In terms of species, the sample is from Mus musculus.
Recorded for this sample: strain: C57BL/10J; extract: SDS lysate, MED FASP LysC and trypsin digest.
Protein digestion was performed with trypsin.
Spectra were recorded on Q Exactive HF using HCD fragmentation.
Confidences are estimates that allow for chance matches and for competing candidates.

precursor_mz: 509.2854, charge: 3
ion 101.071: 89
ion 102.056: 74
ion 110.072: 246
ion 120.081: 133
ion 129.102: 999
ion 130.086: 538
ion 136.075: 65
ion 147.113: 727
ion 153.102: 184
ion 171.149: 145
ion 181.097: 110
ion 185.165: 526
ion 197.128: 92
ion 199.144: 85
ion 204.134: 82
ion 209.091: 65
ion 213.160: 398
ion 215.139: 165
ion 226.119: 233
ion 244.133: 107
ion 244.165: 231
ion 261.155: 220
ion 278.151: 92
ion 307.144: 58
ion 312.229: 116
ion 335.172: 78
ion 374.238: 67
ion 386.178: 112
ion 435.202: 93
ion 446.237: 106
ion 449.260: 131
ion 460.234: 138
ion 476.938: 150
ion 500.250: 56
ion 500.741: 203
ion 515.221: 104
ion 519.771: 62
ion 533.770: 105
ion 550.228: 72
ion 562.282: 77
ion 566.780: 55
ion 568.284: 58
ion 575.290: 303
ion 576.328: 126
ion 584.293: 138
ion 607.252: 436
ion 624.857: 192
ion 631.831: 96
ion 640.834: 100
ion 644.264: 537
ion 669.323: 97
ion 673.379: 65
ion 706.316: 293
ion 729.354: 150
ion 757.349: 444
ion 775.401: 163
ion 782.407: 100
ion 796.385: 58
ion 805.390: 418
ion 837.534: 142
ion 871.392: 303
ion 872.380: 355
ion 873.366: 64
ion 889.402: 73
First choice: NFNRHLHFTLVK, near certain, 99%
Precursor error: +2.0 ppm
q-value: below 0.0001
Measured neutral mass: 1524.834 Da
Order not fixed by the main ion series: N1-H5
Assignments: 110.07: Imm-H, 120.08: Imm-F, 129.10: y1-H2O, 130.09: y1-NH3, 147.11: y1, 460.23: b7++, 533.77: b8++, 575.29: b9-H2O++, 584.29: b9++, 631.83: b10-H2O++, 640.83: b10++, 669.32: b5, 782.41: b6